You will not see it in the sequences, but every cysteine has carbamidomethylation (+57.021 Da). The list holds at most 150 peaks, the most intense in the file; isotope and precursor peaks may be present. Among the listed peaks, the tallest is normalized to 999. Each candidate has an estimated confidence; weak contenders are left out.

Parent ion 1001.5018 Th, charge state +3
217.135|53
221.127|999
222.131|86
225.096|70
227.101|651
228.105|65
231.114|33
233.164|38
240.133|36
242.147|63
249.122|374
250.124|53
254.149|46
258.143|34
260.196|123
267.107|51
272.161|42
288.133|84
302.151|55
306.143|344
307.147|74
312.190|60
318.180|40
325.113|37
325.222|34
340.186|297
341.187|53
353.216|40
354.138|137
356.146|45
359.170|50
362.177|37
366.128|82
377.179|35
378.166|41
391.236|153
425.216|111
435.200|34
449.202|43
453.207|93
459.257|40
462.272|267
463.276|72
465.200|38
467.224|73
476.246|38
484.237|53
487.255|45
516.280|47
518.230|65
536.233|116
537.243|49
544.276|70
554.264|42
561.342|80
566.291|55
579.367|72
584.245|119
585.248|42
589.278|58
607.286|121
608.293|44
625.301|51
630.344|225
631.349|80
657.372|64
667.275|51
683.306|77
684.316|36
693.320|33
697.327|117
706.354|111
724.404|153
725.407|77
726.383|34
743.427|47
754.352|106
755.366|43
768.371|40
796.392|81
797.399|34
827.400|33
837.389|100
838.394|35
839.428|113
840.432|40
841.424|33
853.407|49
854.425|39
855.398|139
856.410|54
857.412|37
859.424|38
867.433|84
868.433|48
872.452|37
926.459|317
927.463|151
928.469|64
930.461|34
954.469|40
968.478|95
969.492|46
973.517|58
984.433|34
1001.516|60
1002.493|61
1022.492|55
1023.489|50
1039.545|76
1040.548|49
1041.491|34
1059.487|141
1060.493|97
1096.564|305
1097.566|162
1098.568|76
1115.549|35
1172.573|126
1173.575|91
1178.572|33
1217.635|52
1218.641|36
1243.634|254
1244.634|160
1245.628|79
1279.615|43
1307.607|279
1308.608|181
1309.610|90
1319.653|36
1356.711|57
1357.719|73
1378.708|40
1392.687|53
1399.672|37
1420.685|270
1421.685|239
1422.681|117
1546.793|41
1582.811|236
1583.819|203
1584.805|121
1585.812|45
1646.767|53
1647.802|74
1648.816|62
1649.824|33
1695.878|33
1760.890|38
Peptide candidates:
1. TFGFTAVMVSHEIPEIFGISDYVAMLK | near certain, 99%
Elemental formula: C140H212N30O39S2
Monoisotopic mass: 3001.4969 Da
Matched intensity: 68%
Bonds covered: 19 of 26
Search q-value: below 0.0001
Source protein: Toluene transporter subunit: ATP-binding component of ABC superfamily (yrbF, A0A0K2G874)
Stretches of unproven order: T1-F2, T5-A6, V7-M8, S10-E12, P14-E15, L26-K27
Peaks accounted for: 221.127 a2, 227.101 int. PE, 249.122 b2, 306.143 b3, 926.459 y8, 1096.564 y10, 340.186 int. EIP, 1307.607 b12, 1420.685 b13, 462.272 y4, 1243.634 y11, 1421.685 b13 iso1, 1582.811 y14, 1583.819 y14 iso1, 1308.608 b12 iso1, 1097.566 y10 iso1, 1244.634 y11 iso1, 391.236 y3, 724.404 y6, 927.463 y8 iso1, 855.398 b8, 354.138 int. SHE, 260.196 y2, 607.286 b6-H2O, 1422.681 b13 iso2, 839.428 y7, 706.354 b7-H2O, 425.216 a4, 837.389 b8-H2O, 453.207 b4, 1309.610 b12 iso2, 222.131 a2 iso1, 288.133 b3-H2O, 366.128 int. SDY, 561.342 y5, 1245.628 y11 iso2, 725.407 y6 iso1, 1039.545 y9, 1098.568 y10 iso2, 307.147 b3 iso1, 1357.719 y12 iso1, 467.224 int. SHEI, 463.276 y4 iso1, 544.276 int. PEIFG, 225.096 int. SH, 228.105 int. PE iso1, 928.469 y8 iso2, 1356.711 y12, 302.151 int. AVM, 250.124 b2 iso1, 341.187 int. EIP iso1, 1646.767 b15, 1392.687 a13, 267.107 int. HE, 625.301 b6, 1040.548 y9 iso1, 254.149 int. TAV-H2O, 487.255 int. PEIF, 608.293 b6-H2O iso1, 1279.615 a12, 449.202 int. DYVA, 272.161 int. TAV, 378.166 int. DYV, 954.469 b9, 840.432 y7 iso1, 318.180 int. IFG, 240.133 int. GIS-H2O, 838.394 b8-H2O iso1, 377.179 int. GFTA, 258.143 int. GIS, 435.200 b4-H2O, 231.114 b2-H2O

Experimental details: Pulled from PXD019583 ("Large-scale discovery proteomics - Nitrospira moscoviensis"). The sample originates from Nitrospira moscoviensis. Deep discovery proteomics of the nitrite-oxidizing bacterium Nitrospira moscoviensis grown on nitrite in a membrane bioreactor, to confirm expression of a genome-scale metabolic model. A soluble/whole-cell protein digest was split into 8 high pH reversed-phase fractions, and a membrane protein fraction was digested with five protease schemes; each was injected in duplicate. Proteins were subjected to digestion with trypsin. Note that the instrument was Q Exactive.